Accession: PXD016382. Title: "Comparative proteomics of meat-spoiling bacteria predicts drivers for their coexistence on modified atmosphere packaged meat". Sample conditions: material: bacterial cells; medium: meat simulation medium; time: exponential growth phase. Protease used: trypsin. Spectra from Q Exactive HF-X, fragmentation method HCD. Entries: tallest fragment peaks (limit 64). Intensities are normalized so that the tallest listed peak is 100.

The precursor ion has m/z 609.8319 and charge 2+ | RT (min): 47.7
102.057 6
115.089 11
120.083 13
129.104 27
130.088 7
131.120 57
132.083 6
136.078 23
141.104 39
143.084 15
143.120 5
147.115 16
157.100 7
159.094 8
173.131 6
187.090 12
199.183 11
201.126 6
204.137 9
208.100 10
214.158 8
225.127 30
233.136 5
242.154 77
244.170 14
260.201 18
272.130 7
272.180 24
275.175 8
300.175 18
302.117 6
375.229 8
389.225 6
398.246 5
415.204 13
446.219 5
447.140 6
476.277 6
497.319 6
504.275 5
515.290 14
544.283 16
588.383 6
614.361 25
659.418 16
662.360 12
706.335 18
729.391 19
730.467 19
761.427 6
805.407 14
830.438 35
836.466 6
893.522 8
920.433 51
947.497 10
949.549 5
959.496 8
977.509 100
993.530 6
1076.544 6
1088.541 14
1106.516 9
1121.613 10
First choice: LQFTDVN[Ammonia-loss]GTIK
Match probability: 0.70
Neutral mass: 1217.649 Da
Interpreted peaks: y1+ +K = 147.12 | y2+ +I = 260.20 | y5+ +N[Ammonia-loss]GT = 515.29 | y6+ +V = 614.36 | y7+ +D = 729.39 | y8+ +T = 830.44 | y9+ +F = 977.51 | b2+ +LQ = 242.15 | b3+ +F = 389.23 | y1-H2O+ = 129.10 | y1-NH3+ = 130.09 | y9-H2O+ = 959.50 | y10-NH3+ = 1088.54 | y10-H2O++ = 544.28 | b2-NH3+ = 225.13 | a2+ = 214.16 | immonium F = 120.08